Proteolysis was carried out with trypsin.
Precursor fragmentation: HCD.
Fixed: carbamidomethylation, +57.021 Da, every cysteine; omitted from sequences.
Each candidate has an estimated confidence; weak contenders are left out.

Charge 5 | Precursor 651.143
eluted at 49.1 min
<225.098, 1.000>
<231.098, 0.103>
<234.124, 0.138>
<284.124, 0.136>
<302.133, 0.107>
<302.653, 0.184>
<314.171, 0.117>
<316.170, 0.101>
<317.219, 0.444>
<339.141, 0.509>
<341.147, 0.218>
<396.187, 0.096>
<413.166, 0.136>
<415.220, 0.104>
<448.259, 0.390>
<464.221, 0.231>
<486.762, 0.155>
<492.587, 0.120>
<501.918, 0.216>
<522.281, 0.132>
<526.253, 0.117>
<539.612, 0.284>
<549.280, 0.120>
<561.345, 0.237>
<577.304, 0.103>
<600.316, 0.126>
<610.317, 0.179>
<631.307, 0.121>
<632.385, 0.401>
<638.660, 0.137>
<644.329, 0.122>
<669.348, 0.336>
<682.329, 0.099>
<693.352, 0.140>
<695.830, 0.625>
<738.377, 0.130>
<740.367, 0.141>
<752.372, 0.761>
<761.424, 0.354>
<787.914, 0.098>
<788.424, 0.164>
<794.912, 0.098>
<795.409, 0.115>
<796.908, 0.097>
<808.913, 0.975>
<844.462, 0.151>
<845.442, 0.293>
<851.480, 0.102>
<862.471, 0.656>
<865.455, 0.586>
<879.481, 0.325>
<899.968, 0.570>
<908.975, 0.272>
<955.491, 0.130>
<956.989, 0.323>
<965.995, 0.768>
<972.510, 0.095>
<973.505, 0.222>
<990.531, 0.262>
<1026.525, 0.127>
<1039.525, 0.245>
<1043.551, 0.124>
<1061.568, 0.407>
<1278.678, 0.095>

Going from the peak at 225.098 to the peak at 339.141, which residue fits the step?
The gap equals 114.043 and corresponds to asparagine (N), which has a residue mass of 114.043.

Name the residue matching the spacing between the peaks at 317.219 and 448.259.
The interval measures 131.040 and matches methionine (M), residue mass 131.040.

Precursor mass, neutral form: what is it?
It is 3250.679 Da, since (m/z − 1.00728) × 5 gives that value.

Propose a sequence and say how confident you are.
SHNPIKNGEFHEILLSNFLAQTEALMLGK [very strong]

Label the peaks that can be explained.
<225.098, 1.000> [b(2)+]
<231.098, 0.103> [int. TE]
<234.124, 0.138> [?]
<284.124, 0.136> [int. TEA-H2O]
<302.133, 0.107> [int. TEA]
<302.653, 0.184> [?]
<314.171, 0.117> [int. EAL]
<316.170, 0.101> [int. ALM]
<317.219, 0.444> [y(3)+]
<339.141, 0.509> [b(3)+]
<341.147, 0.218> [?]
<396.187, 0.096> [?]
<413.166, 0.136> [?]
<415.220, 0.104> [int. TEAL]
<448.259, 0.390> [y(4)+]
<464.221, 0.231> [b(12)+++]
<486.762, 0.155> [y(9)-H2O++]
<492.587, 0.120> [?]
<501.918, 0.216> [b(13)+++]
<522.281, 0.132> [y(10)-H2O++]
<526.253, 0.117> [?]
<539.612, 0.284> [b(14)+++]
<549.280, 0.120> [b(5)+]
<561.345, 0.237> [y(5)+]
<577.304, 0.103> [b(15)+++]
<600.316, 0.126> [?]
<610.317, 0.179> [?]
<631.307, 0.121> [b(11)++]
<632.385, 0.401> [y(6)+]
<638.660, 0.137> [?]
<644.329, 0.122> [b(17)+++]
<669.348, 0.336> [?]
<682.329, 0.099> [?]
<693.352, 0.140> [b(18)+++]
<695.830, 0.625> [b(12)++]
<738.377, 0.130> [?]
<740.367, 0.141> [?]
<752.372, 0.761> [b(13)++]
<761.424, 0.354> [y(7)+]
<787.914, 0.098> [?]
<788.424, 0.164> [?]
<794.912, 0.098> [?]
<795.409, 0.115> [?]
<796.908, 0.097> [?]
<808.913, 0.975> [b(14)++]
<844.462, 0.151> [y(8)-H2O+]
<845.442, 0.293> [y(8)-NH3+]
<851.480, 0.102> [?]
<862.471, 0.656> [y(8)+]
<865.455, 0.586> [b(15)++]
<879.481, 0.325> [?]
<899.968, 0.570> [b(16)-H2O++]
<908.975, 0.272> [b(16)++]
<955.491, 0.130> [?]
<956.989, 0.323> [b(17)-H2O++]
<965.995, 0.768> [b(17)++]
<972.510, 0.095> [y(9)-H2O+]
<973.505, 0.222> [y(9)-NH3+]
<990.531, 0.262> [y(9)+]
<1026.525, 0.127> [?]
<1039.525, 0.245> [b(18)++]
<1043.551, 0.124> [y(10)-H2O+]
<1061.568, 0.407> [y(10)+]
<1278.678, 0.095> [?]

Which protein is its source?
Glucose-6-phosphate isomerase (PGI, A7LKP5), residues 403 to 431.

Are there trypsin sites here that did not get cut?
1 missed, following K6.